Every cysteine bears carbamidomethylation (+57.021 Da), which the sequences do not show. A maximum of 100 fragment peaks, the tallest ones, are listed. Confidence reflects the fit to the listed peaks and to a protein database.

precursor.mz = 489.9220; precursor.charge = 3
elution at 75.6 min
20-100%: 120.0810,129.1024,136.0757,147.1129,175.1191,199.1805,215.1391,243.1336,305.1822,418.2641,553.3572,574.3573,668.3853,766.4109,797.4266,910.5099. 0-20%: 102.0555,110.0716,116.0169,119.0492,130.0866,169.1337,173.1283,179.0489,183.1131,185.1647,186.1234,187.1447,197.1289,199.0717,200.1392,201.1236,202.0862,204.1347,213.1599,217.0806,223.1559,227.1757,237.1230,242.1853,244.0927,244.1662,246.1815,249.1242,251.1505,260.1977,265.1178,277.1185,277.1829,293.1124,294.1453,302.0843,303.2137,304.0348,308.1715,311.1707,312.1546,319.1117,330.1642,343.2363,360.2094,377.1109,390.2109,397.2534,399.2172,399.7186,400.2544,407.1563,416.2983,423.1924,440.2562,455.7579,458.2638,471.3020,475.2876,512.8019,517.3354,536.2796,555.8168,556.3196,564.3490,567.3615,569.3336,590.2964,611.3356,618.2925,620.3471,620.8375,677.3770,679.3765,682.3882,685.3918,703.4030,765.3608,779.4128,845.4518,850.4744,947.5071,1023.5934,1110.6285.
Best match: KLTN(deam)CFEGVLTGK
Match probability: 99%
Modified residues: deamidation on N4
Monoisotopic mass: 1466.7439 Da
Explained intensity: 34%
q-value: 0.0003
From protein: Glutamate dehydrogenase (gdhA, A0AAI8MPV1)
Residues: 182-194
Precursor neutral mass: 1466.744 Da
Residues the ladder does not order: K1-L2
Peak identities: 102.0555 -> immonium E, 120.0810 -> immonium F, 129.1024 -> y1-H2O, 130.0866 -> y1-NH3, 147.1129 -> y1, 186.1234 -> y2-H2O, 201.1236 -> y4-NH3²⁺, 204.1347 -> y2, 242.1853 -> b2, 305.1822 -> y3, 312.1546 -> int. LTN(deam)-H2O, 330.1642 -> int. LTN(deam), 343.2363 -> b3, 377.1109 -> int. TN(deam)C, 400.2544 -> y4-H2O, 418.2641 -> y4, 440.2562 -> b4-H2O, 458.2638 -> b4, 517.3354 -> y5, 574.3573 -> y6, 590.2964 -> a5, 618.2925 -> b5, 685.3918 -> y7-H2O, 703.4030 -> y7, 765.3608 -> b6, 850.4744 -> y8

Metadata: Derived from Helicobacter cinaedi CCUG 18818 = ATCC BAA-847. Experimental condition: strain: ATCC BAA-847. The digestion used trypsin. Acquired on Q Exactive HF.